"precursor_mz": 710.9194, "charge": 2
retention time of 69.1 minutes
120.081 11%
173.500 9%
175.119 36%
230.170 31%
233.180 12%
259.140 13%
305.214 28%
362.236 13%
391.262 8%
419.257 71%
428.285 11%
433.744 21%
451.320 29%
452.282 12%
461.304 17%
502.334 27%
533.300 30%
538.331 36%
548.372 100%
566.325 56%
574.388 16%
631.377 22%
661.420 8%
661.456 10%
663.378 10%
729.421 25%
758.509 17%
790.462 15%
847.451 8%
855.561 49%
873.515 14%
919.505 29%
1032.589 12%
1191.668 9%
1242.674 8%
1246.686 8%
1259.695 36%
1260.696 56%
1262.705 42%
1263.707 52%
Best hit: (+304.21)-GVLSEELLTR (confidence 0.99)
Modified residues: a TMTpro tag on the N-terminus | Monoisotopic mass: 1419.8258 Da | Cleavages seen: 8 of 9 | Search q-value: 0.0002 | Source protein: Spermatogenesis associated 2-like (Spata2L, A0ABK0M6R4)
Annotation:
120.081 11% = ?
173.500 9% = ?
175.119 36% = y1
230.170 31% = ?
233.180 12% = ?
259.140 13% = y2-NH3
305.214 28% = cleaved tag
362.236 13% = b1
391.262 8% = ?
419.257 71% = ?
428.285 11% = ?
433.744 21% = ?
451.320 29% = ?
452.282 12% = ?
461.304 17% = b2
502.334 27% = y4
533.300 30% = ?
538.331 36% = ?
548.372 100% = ?
566.325 56% = ?
574.388 16% = b3
631.377 22% = y5
661.420 8% = b4
661.456 10% = ?
663.378 10% = ?
729.421 25% = ?
758.509 17% = ?
790.462 15% = b5
847.451 8% = y7
855.561 49% = ?
873.515 14% = ?
919.505 29% = b6
1032.589 12% = b7
1191.668 9% = ?
1242.674 8% = ?
1246.686 8% = ?
1259.695 36% = ?
1260.696 56% = ?
1262.705 42% = ?
1263.707 52% = ?

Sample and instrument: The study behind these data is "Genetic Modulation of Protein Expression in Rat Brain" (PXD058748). The sample is from Rattus norvegicus. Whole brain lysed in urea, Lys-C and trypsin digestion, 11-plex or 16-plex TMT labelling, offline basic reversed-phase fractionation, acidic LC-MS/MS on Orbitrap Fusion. Experimental condition: material: whole brain. Digest: trypsin. Recorded with HCD fragmentation (instrument: Orbitrap Fusion).